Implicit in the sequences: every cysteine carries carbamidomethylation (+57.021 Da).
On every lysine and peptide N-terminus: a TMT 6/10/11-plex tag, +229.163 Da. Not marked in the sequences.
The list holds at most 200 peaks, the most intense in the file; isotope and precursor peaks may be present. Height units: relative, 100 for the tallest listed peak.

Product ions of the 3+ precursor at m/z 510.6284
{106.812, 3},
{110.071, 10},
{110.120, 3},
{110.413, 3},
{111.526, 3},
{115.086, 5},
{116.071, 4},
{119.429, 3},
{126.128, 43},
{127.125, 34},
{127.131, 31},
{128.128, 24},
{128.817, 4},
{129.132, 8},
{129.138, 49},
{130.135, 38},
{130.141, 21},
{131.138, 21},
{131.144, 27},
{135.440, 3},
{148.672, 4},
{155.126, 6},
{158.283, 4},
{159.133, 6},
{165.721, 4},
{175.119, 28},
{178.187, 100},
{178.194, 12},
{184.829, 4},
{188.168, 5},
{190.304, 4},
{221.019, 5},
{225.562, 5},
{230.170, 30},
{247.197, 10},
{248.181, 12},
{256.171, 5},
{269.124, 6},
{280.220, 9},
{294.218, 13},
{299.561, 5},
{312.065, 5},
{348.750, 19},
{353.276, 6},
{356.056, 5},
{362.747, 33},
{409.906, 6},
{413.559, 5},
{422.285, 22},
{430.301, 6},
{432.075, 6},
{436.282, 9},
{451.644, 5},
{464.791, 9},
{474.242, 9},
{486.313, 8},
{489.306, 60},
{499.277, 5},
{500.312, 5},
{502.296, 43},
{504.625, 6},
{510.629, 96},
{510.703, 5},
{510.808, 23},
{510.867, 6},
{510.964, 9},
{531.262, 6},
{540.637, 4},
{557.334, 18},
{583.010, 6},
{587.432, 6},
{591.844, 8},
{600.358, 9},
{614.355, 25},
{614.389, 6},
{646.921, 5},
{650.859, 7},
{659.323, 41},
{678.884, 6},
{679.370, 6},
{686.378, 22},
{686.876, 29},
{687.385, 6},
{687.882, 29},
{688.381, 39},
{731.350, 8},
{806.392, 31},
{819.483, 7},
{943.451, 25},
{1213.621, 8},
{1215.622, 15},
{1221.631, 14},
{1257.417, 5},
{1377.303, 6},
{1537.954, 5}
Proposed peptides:
1) KHFGAGGNQR (secure, 99%)
Chemical formula: C61[13C]8H110N20[15N]2O17; Calculated mass: 1528.8628 Da; Mass error: +0.3 ppm; Share of listed intensity explained: 49%; Cleavages seen: 9 of 9; Measured neutral mass: 1528.863 Da
Peak identities:
- 110.07: imm. H
- 126.13: reporter ion
- 127.13: reporter ion
- 127.13: reporter ion
- 128.13: reporter ion
- 129.13: reporter ion
- 129.14: reporter ion
- 130.14: reporter ion
- 130.14: reporter ion
- 131.14: reporter ion
- 131.14: reporter ion
- 175.12: y(1)
- 230.17: cleaved tag
- 294.22: b(1)(2+)
- 362.75: b(2)(2+)
- 436.28: b(3)(2+)
- 464.79: b(4)(2+)
- 474.24: y(4)
- 500.31: b(5)(2+)
- 504.63: p-H2O(3+)
- 510.63: p(3+)
- 531.26: y(5)
- 557.33: b(7)(2+)
- 587.43: b(1)
- 614.36: b(8)(2+)
- 659.32: y(7)
- 806.39: y(8)
- 943.45: y(9)

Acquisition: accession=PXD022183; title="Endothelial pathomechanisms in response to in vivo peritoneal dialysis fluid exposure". Species of origin: Homo sapiens. Digest: trypsin. Tandem mass spectra were obtained on Q Exactive by means of HCD fragmentation.